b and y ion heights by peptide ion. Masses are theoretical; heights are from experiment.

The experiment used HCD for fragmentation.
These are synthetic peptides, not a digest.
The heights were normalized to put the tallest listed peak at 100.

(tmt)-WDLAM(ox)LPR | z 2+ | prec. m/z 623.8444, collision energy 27
1. 175.119 ... 13 [y1]
2. 272.172 ... 22 [y2]
3. 385.256 ... 8 [y3]
4. 416.250 ... 28 [b1]
5. 531.276 ... 100 [b2]
6. 532.291 ... 27 [y4]
7. 603.328 ... 11 [y5]
8. 644.361 ... 11 [b3]
9. 715.398 ... 15 [b4]
10. 716.412 ... 49 [y6]
11. 831.439 ... 12 [y7]
12. 862.433 ... 15 [b5]
13. 975.517 ... 21 [b6]

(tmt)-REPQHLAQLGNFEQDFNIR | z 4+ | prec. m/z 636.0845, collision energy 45
1. 175.119 ... 35 [y1]
2. 258.161 ... 2 [b2^2]
3. 288.203 ... 9 [y2]
4. 293.166 ... 3 [b5^3]
5. 330.861 ... 4 [b6^3]
6. 354.540 ... 4 [b7^3]
7. 370.716 ... 12 [b4^2]
8. 386.271 ... 9 [b1]
9. 397.226 ... 5 [b8^3]
10. 402.246 ... 12 [y3]
11. 439.246 ... 100 [b5^2]
12. 495.788 ... 53 [b6^2]
13. 515.314 ... 8 [b2]
14. 531.306 ... 73 [b7^2]
15. 549.314 ... 41 [y4]
16. 595.336 ... 61 [b8^2]
17. 612.367 ... 2 [b3]
18. 651.878 ... 6 [b9^2]
19. 664.341 ... 20 [y5]
20. 680.388 ... 8 [b10^2]
21. 737.410 ... 15 [b11^2]
22. 740.425 ... 14 [b4]
23. 776.381 ... 5 [y13^2]
24. 792.400 ... 29 [y6]
25. 875.465 ... 2 [b13^2]
26. 877.484 ... 11 [b5]
27. 921.442 ... 15 [y7]
28. 990.568 ... 3 [b6]
29. 1061.605 ... 5 [b7]
30. 1068.511 ... 4 [y8]
31. 1182.554 ... 2 [y9]

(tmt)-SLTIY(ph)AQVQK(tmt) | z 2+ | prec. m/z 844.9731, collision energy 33
1. 317.202 ... 37 [b1]
2. 376.276 ... 100 [y1]
3. 430.286 ... 45 [b2]
4. 504.334 ... 48 [y2]
5. 531.334 ... 42 [b3]
6. 603.403 ... 26 [y3]
7. 644.418 ... 27 [b4]
8. 731.461 ... 15 [y4]
9. 802.498 ... 22 [y5]
10. 887.448 ... 14 [b5]
11. 958.485 ... 10 [b6]
12. 1045.528 ... 19 [y6]
13. 1086.543 ... 17 [b7]
14. 1158.612 ... 17 [y7]
15. 1185.612 ... 12 [b8]
16. 1259.660 ... 28 [y8]
17. 1313.670 ... 11 [b9]
18. 1372.744 ... 9 [y9]

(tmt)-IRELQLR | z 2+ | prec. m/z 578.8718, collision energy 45
1. 175.119 ... 100 [y1]
2. 288.203 ... 9 [y2]
3. 343.254 ... 18 [b1]
4. 371.245 ... 5 [b4^2]
5. 407.748 ... 2 [y6^2]
6. 416.262 ... 6 [y3]
7. 435.274 ... 13 [b5^2]
8. 499.355 ... 7 [b2]
9. 529.346 ... 21 [y4]
10. 628.398 ... 6 [b3]
11. 658.388 ... 15 [y5]
12. 741.482 ... 16 [b4]
13. 814.489 ... 2 [y6]
14. 869.541 ... 15 [b5]